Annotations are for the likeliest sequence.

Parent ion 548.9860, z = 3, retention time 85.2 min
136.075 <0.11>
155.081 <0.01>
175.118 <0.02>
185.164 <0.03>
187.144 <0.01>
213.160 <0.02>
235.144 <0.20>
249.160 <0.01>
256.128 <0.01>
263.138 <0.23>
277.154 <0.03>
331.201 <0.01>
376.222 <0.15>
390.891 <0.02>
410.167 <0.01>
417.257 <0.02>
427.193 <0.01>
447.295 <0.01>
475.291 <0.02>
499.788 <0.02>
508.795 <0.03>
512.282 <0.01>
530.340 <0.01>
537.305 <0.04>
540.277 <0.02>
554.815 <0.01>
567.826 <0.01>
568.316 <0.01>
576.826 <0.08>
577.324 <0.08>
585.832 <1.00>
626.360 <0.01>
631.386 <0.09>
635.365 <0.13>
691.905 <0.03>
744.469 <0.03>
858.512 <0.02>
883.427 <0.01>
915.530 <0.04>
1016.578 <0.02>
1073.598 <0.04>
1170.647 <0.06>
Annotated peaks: 175.12: y1+ +R, 417.26: y3+ +NK, 530.34: y4+ +I, 631.39: y5+ +T, 744.47: y6+ +I, 858.51: y7+ +N, 915.53: y8+ +G, 1016.58: y9+ +T, 508.80: y9++, 1073.60: y10+ +G, 537.31: y10++, 1170.65: y11+ +P, 585.83: y11++, 635.37: y12++ +V, 691.91: y13++ +L, 263.14: b2+ +VY, 376.22: b3+ +L, 475.29: b4+ +V, 499.79: y9-H2O++, 576.83: y11-H2O++, 577.32: y11-NH3++, 626.36: y12-H2O++, 235.14: a2+, 447.30: a4+, 155.08: internal PG, 185.16: internal LV-CO, 213.16: internal LV, 249.16: internal YL-CO, 256.13: internal PGT, 277.15: internal YL, 427.19: internal PGTGN, 540.28: internal PGTGNI, 136.08: Y immonium
Hits:
1. VYLVPGTGNITINKR: very high, 99%
Elemental formula: C74H125N21O21; Precursor mass error: +0.2 ppm; Matched intensity: 96%; Bond coverage: 12 of 14; Organism: [Clostridium] asparagiforme; Precursor neutral mass: 1643.936 Da; Order taken from the database: V1-Y2, N13-K14

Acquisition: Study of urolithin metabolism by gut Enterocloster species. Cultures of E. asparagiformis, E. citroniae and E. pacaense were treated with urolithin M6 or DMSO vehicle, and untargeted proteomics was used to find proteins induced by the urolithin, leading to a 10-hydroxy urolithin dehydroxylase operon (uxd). Recorded for this sample: material: cell lysate; treatment: vehicle (DMSO); time: 4 h. Peptides were generated by digestion with trypsin. Instrument for these spectra: Orbitrap Fusion.